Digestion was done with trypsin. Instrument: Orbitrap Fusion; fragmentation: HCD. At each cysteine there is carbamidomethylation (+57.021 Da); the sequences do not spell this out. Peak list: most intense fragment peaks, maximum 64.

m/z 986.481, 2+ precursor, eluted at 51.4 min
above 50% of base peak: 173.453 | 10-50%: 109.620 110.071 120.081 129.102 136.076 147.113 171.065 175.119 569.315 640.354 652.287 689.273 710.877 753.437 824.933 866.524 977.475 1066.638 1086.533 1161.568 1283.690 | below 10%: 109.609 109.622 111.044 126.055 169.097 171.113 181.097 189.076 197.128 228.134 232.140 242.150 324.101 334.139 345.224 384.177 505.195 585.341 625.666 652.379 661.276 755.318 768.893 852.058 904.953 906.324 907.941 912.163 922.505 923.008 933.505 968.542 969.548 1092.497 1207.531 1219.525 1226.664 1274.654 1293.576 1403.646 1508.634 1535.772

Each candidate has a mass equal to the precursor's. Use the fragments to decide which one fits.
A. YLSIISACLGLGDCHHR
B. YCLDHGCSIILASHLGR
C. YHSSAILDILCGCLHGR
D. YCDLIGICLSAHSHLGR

YCLDHGCSIILASHLGR (B).

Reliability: near certain, 99%
Annotated peaks:
mz,ion
175.12,y1
232.14,y2
345.22,y3
569.32,y5
640.35,y6
753.44,y7
866.52,y8
1066.64,y10
1226.66,y11
1283.69,y12
710.88,y13 2+
1535.77,y14
824.93,y15 2+
904.95,y16 2+
324.10,b2
689.27,b5
906.32,b7
1219.53,b10
1403.65,b12
661.28,a5
977.48,prec-H2O 2+
110.07,Imm-H
136.08,Imm-Y